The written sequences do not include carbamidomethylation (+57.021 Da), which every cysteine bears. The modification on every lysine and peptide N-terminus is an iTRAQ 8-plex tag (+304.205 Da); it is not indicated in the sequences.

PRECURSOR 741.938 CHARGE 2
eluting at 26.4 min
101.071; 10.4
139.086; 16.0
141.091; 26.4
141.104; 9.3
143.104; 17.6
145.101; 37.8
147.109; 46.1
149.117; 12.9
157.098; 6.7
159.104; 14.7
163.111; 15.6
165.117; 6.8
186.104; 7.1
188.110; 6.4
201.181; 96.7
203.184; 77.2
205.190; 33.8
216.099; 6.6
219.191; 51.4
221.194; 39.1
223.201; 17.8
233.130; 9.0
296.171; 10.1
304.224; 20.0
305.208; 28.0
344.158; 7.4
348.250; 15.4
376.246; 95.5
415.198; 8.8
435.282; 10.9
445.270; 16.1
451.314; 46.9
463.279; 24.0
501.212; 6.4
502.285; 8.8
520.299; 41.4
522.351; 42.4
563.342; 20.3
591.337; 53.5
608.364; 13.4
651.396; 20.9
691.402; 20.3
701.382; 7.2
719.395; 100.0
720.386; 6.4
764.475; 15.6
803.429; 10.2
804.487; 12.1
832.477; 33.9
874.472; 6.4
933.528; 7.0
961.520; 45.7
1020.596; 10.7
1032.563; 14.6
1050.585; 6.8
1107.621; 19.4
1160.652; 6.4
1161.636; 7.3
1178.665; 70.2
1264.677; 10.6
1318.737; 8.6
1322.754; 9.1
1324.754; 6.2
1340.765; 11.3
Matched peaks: y1 at 451.31, y2 at 522.35, y3 at 651.40, y4 at 764.48, y7 at 1020.60, y8 at 1107.62, b1 at 376.25, b2 at 463.28, b3 at 520.30, b4 at 591.34, b5 at 719.40, b6 at 832.48, b7 at 961.52, b8 at 1032.56, b2-18 at 445.27, b3-18 at 502.29, b5-18 at 701.38, a1 at 348.25, a2 at 435.28, a4 at 563.34, a5 at 691.40, a6 at 804.49, a7 at 933.53, internal-SGA at 216.10, Imm-Q at 101.07, cleaved tag at 305.21
Leading candidate: ASGAQLEAK
Certainty: 0.99
Modified residues: only the fixed ones | Chemical formula: C50[13C]14H111N17[15N]2O20 | Explained intensity: 48% | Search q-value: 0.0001 | Species: Capra hircus | Measured neutral mass: 1481.861 Da | Residues whose order the peaks leave open: none

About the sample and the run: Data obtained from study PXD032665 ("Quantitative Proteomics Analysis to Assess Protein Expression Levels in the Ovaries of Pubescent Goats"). The origin of the sample is Capra hircus. Experimental condition: strain: Anhui white goat; material: ovary; itraq mix: prepubertal and pubertal ovaries. Digestion enzyme: trypsin. Spectrometer: Q Exactive HF.